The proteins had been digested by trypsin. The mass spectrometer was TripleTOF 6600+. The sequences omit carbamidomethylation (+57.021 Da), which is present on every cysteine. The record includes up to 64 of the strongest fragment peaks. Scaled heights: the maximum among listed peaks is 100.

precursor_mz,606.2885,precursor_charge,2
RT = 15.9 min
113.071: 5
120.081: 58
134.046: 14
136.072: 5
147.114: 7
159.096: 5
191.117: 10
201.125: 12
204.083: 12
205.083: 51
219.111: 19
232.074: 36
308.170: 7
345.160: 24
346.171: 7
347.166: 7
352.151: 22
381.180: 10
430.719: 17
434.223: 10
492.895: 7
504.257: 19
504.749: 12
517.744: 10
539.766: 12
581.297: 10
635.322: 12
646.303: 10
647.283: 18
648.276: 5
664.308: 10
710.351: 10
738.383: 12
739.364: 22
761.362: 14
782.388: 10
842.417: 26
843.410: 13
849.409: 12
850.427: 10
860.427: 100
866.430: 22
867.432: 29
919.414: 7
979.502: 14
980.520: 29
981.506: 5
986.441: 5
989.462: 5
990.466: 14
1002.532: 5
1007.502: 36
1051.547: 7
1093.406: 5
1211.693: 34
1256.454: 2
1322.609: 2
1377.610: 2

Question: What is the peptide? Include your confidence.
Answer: QPHSVDPVFAD
Confidence in the match: confident

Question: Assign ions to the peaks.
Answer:
- 120.081: immonium F
- 134.046: y1
- 205.083: y2
- 345.160: b3-H2O
- 352.151: y3
- 381.180: b7++
- 430.719: b8++
- 504.257: b9++
- 539.766: b10++
- 646.303: b6-H2O
- 647.283: b6-NH3
- 664.308: b6
- 761.362: b7
- 842.417: b8-H2O
- 843.410: b8-NH3
- 849.409: y8
- 860.427: b8
- 979.502: a9
- 986.441: y9
- 990.466: b9-NH3
- 1007.502: b9

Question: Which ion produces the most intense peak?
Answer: m/z 860.427 corresponds to b8, i.e. the first 8 residues (QPHSVDPV), charge 1+.

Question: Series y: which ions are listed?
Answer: y1, y2, y3, y8 and y9.

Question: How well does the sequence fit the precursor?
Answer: Calculated m/z: 606.2882; error: +0.5 ppm.